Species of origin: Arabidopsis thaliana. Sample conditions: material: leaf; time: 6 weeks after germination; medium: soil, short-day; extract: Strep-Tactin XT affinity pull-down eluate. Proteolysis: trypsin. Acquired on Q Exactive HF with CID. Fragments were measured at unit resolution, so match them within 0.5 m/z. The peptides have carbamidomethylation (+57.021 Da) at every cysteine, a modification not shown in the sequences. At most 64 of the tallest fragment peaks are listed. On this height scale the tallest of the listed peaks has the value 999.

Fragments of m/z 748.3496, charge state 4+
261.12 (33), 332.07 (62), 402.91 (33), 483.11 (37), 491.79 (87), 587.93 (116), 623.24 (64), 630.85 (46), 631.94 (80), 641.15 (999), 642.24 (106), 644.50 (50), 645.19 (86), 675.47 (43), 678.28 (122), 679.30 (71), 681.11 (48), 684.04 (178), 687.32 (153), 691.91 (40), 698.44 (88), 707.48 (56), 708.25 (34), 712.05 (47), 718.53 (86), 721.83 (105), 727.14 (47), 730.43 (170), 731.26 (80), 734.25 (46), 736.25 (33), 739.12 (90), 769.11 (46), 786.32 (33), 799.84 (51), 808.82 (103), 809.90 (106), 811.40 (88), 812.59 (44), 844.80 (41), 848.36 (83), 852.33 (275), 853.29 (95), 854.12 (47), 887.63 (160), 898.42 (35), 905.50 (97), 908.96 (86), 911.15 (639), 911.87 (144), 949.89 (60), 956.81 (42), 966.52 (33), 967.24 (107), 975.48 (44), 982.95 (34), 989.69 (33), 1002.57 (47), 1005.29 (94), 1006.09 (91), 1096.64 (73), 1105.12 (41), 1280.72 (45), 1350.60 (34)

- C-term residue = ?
  R, that is, arginine.

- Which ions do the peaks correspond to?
  y_5 698.44
y_7 2+ +FH 491.79
y_12 2+ 808.82
y_13 2+ +S 852.33
y_14 2+ +I 908.96
y_15 2+ +D 966.52
y_19 3+ 811.40
y_20 2+ +E 1280.72
y_22 3+ +AV 911.15
b_2 +FL 261.12
b_3 +A 332.07
b_10 2+ 587.93
b_14 2+ 809.90
b_17 2+ +QFD 1005.29

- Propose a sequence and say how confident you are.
  - FLAVEKHYADISEDQFDFHSYCLR (99%)

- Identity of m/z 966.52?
  It is y_15 2+ at m/z 966.52: the last 15 residues (DISEDQFDFHSYCLR), charge 2+.

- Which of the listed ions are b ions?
  b2, b3, b10, b14 and b17.

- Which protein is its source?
  N-terminal acetyltransferase A complex auxiliary subunit NAA15 (NAA15, Q8VZM1), residues 513 to 536 (other genes whose proteins hold it: 2).

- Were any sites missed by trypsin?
  The chain stayed uncut after K6, which makes 1.